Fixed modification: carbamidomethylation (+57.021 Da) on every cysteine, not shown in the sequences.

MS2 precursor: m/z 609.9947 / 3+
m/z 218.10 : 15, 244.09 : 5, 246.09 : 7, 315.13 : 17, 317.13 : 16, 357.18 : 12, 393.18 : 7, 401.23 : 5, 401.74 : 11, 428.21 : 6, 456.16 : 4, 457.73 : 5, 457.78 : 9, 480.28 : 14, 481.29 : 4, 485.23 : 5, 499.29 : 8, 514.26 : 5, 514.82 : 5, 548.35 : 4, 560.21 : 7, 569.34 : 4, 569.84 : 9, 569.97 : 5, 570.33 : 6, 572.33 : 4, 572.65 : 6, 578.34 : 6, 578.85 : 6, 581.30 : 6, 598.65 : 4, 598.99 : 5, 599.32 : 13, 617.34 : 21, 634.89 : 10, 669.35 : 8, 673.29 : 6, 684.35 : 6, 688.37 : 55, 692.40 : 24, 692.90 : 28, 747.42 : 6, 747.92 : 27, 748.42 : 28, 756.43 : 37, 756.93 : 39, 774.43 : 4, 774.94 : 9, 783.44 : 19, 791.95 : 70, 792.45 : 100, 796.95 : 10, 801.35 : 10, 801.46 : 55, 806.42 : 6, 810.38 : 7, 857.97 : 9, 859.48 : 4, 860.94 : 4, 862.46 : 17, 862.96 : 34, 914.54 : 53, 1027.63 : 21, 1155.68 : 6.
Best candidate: NMAQDIQLLIAHLGYK, near certain
PTMs: none
Elemental formula: C82H134N22O23S
Calculated mass: 1826.9713 Da
Bond coverage: 11 of 15
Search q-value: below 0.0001
Order taken from the database: N1-M2, L13-K16
Labelled peaks: 480.28 (y4+), 617.34 (y5+ +H), 688.37 (y6+ +A), 801.46 (y7+ +I), 401.23 (y7++), 914.54 (y8+ +L), 457.78 (y8++), 1027.63 (y9+ +L), 1155.68 (y10+ +Q), 578.34 (y10++), 634.89 (y11++ +I), 692.40 (y12++ +D), 756.43 (y13++ +Q), 791.95 (y14++ +A), 246.09 (b2+ +NM), 317.13 (b3+ +A), 560.21 (b5+ +QD), 673.29 (b6+ +I), 801.35 (b7+ +Q), 569.84 (y10-NH3++), 747.42 (y13-H2O++), 747.92 (y13-NH3++), 783.44 (y14-NH3++), 218.10 (a2+), 244.09 (internal QD), 315.13 (internal AQD), 357.18 (internal QDI), 428.21 (internal AQDI), 485.23 (internal QDIQ), 578.85 (y10++ isotope), 692.90 (y12++ isotope), 748.42 (y13-NH3++ isotope), 756.93 (y13++ isotope), 792.45 (y14++ isotope)

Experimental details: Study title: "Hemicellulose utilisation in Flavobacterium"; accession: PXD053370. Sample species: Flavobacterium sp. F52. Digested with trypsin. Instrument | Orbitrap Fusion.